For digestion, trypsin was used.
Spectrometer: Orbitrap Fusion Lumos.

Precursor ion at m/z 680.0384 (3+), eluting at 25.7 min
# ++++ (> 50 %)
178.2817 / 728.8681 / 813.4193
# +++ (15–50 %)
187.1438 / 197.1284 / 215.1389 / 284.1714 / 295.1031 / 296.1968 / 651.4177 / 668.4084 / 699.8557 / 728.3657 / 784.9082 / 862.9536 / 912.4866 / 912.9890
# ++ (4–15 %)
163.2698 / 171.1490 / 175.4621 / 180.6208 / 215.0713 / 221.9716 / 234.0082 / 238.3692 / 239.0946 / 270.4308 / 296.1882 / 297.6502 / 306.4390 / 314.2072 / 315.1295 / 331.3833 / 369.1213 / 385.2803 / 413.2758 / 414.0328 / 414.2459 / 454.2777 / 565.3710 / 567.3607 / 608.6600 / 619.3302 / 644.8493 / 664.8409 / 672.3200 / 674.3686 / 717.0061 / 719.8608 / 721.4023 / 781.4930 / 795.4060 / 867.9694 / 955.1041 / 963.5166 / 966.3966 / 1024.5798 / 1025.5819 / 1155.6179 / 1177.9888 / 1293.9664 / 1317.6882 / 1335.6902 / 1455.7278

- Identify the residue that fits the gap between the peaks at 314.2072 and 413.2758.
  Taking the difference yields 99.0686, in agreement with valine (V), residue mass 99.0684.

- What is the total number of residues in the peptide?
  Number of residues: 20.

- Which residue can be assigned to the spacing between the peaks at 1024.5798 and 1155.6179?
  The separation is 131.0381, consistent with methionine (M) at residue mass 131.0405.

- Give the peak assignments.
  284.1714  y2
454.2777  y4
567.3607  y5
668.4084  y6
781.4930  y7
1024.5798  y9
1155.6179  y10
699.8557  y13²⁺
1455.7278  y14
728.3657  y14²⁺
784.9082  y15²⁺
813.4193  y16²⁺
862.9536  y17²⁺
912.4866  y18²⁺
608.6600  y18³⁺
215.1389  b2
314.2072  b3
413.2758  b4
197.1284  b2-H2O
296.1968  b3-H2O
565.3710  b6-H2O
187.1438  a2
385.2803  a4
674.3686  p-NH3³⁺
728.8681  y14²⁺+i
912.9890  y18²⁺+i
1025.5819  y9+i

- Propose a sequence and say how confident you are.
  ITVVGLGAGDMDQLTIGIHK - 99%